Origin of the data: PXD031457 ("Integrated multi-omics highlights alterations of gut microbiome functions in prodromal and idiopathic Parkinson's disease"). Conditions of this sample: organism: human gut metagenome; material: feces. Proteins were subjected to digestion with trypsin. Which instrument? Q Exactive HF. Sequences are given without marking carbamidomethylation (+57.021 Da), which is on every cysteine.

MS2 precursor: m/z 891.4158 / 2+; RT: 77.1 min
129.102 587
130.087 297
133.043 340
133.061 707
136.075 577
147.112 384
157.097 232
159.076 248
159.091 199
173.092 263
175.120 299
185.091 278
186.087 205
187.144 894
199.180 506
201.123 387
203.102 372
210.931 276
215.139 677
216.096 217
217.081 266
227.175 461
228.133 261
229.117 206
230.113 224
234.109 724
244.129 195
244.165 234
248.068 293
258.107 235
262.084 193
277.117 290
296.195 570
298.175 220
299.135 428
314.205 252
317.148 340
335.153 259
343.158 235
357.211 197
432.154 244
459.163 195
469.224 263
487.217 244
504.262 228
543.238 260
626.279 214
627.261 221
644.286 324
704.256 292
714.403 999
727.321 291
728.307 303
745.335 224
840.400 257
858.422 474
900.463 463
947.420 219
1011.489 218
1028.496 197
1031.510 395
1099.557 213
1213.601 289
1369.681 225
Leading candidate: TLTAEDNIISAASCTTN (prob. 90%)
Modified residues: only the fixed ones; Chemical formula: C71H120N20O31S; Calculated monoisotopic mass: 1780.8149 Da; Bond coverage: 6 of 16; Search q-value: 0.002; Cleavage: one end was not made by the enzyme; Stretches of unproven order: T1-L2, T3-N7, I9-C14
What each peak is:
immonium C(cam)	133.043
y(1)	133.061
a(2)	187.144
b(2)	215.139
y(2)-H2O	216.096
y(2)-NH3	217.081
internal SAA	230.113
y(2)	234.109
internal IIS-H2O	296.195
b(3)-H2O	298.175
internal IIS	314.205
y(3)-H2O	317.148
y(3)	335.153
internal DNI	343.158
b(7)-H2O	727.321
b(7)-NH3	728.307
b(7)	745.335
b(8)-H2O	840.400
b(8)	858.422